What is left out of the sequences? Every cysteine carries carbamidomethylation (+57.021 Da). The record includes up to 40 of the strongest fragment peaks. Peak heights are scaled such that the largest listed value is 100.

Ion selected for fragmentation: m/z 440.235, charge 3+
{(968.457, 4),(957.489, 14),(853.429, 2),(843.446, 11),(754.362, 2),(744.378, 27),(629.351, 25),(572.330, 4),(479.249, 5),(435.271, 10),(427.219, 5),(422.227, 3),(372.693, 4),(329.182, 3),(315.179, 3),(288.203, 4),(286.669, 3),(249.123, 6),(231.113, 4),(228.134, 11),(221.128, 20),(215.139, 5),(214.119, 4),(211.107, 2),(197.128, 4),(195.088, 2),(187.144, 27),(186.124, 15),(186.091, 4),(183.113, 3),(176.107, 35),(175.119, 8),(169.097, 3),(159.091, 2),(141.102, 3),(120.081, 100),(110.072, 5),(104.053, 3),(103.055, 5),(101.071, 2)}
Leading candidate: FTINVDGHFLR
Confidence: 0.99
Modifications: none
Calculated mass: 1317.6830 Da
Bonds covered: 9 of 10
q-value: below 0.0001
Precursor neutral mass: 1317.683 Da
Order taken from the database: F1-T2
Identified fragments: {"Imm-H": 110.072, "Imm-F": 120.081, "y1": 175.119, "internal-NV-CO": 186.124, "internal-TI-CO": 187.144, "internal-GH": 195.088, "internal-TI-H2O": 197.128, "internal-NV": 214.119, "internal-TI": 215.139, "a2": 221.128, "internal-IN": 228.134, "b2-H2O": 231.113, "b2": 249.123, "y4²⁺": 286.669, "y2": 288.203, "y5²⁺": 315.179, "internal-TIN": 329.182, "y6²⁺": 372.693, "y7²⁺": 422.227, "y3": 435.271, "y8²⁺": 479.249, "y4": 572.330, "y5": 629.351, "y6": 744.378, "y7": 843.446, "y8": 957.489}

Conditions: Species of origin: Dicentrarchus labrax. Experimental condition: material: liver; time: 85 days of feeding. Enzyme used for proteolysis: trypsin. Which instrument? Q Exactive.